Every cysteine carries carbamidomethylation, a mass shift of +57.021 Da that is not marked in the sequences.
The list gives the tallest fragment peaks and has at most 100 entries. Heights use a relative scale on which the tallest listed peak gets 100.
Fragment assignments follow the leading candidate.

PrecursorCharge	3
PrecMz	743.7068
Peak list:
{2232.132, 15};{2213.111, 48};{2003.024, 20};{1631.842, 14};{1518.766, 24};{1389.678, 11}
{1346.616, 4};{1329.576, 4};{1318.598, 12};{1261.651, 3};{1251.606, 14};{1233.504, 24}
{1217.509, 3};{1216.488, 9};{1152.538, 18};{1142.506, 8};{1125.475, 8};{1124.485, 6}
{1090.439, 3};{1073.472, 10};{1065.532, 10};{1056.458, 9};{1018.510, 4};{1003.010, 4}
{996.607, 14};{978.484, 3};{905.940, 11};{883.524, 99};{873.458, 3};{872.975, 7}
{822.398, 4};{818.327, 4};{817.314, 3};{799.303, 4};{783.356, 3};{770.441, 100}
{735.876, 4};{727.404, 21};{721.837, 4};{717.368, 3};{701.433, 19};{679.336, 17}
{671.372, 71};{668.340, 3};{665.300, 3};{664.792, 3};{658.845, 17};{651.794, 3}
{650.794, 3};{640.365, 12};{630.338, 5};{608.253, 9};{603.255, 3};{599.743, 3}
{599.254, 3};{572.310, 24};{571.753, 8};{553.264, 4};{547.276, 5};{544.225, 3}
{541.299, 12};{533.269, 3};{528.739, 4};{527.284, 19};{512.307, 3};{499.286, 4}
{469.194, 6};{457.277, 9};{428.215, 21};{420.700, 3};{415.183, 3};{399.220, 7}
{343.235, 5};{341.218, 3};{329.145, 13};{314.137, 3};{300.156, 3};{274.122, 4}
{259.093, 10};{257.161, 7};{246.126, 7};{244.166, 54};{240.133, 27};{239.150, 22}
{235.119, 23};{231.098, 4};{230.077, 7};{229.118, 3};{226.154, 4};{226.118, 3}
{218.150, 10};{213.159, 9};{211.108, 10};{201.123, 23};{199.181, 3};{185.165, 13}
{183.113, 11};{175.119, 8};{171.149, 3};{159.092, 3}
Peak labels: 244.166 y2; 343.235 y3; 457.277 y4; 671.372 y6; 770.441 y7; 883.524 y8; 996.607 y9; 257.161 b2; 1073.472 b10; 1233.504 b11; 226.154 y2-H2O; 239.150 b2-H2O; 240.133 b2-NH3; 553.264 b5-NH3; 783.356 b7-NH3; 1056.458 b10-NH3; 1216.488 b11-NH3; 608.253 b11-H2O^2; 664.792 b12-H2O^2; 185.165 internal-IV-CO; 213.159 internal-IV; 230.077 internal-DN; 231.098 internal-ET; 246.126 internal-CI-CO; 274.122 internal-CI; 314.137 internal-PSE; 329.145 internal-VDN; 415.183 internal-PSET; 428.215 internal-VVDN; 544.225 internal-PSETE
Peptide matches:
* QKPSETEGTDCIIVVDNVPK (confident)
PTMs: only the fixed ones; Chemical formula: C94H157N25O35S; Calculated monoisotopic mass: 2228.0995 Da; Mass error: -0.4 ppm; Explained intensity: 48%; Bond coverage: 9 of 19; Protein: RRM domain-containing protein (NEMVEDRAFT_v1g113484, A7SCN6); Residues: 9-28

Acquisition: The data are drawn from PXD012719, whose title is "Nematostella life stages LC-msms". Species: Nematostella vectensis. Protease: trypsin. The mass spectrometer used for acquisition was Q Exactive. The peak lists were processed by MaxQuant, which moves fragments of known charge to their 1+ m/z.